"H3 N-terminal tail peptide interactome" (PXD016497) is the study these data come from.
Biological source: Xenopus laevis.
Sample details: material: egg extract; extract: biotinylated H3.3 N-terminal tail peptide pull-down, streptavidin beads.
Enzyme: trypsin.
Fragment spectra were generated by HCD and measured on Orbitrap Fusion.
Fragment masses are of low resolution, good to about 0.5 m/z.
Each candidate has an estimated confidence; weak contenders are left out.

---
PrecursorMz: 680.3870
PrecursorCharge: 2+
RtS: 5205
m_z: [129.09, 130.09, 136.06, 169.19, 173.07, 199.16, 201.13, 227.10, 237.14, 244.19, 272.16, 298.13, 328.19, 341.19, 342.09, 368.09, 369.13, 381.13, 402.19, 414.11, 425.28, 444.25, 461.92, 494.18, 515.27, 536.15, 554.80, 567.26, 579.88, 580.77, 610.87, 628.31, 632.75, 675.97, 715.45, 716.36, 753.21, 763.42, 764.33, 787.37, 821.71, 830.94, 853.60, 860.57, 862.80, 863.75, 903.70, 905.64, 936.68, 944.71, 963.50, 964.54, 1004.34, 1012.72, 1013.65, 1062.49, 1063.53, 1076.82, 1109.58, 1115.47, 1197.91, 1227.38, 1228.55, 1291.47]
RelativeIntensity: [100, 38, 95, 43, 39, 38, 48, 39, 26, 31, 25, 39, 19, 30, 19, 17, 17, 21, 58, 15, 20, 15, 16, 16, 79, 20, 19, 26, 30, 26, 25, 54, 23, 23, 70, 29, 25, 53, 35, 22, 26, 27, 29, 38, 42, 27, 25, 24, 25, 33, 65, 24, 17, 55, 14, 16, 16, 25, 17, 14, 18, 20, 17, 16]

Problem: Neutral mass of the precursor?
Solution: Neutral mass = 2 × (m/z − 1.00728) = 1358.759 Da.

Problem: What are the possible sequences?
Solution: {"SLPVTVPVWSFK": "99%"}

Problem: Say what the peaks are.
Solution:
y1-H2O	129.09
a2	173.07
b2	201.13
b3	298.13
y3	381.13
y4	567.26
y6	763.42
y8	963.50
y8 isotope	964.54
y9	1062.49

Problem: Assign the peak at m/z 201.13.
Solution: The ion observed at m/z 201.13 is b2. It represents the first 2 residues (SL), charge 1+.

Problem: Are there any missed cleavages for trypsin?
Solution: It has none.

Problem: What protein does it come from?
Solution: AKT1 substrate 1 (Proline rich) S homeolog (akt1s1.S, Q6NRT7), residues 209 to 220.

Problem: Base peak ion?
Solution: m/z 129.09 is labelled y1-H2O, which refers to the last residue (K), charge 1+ after loss of water.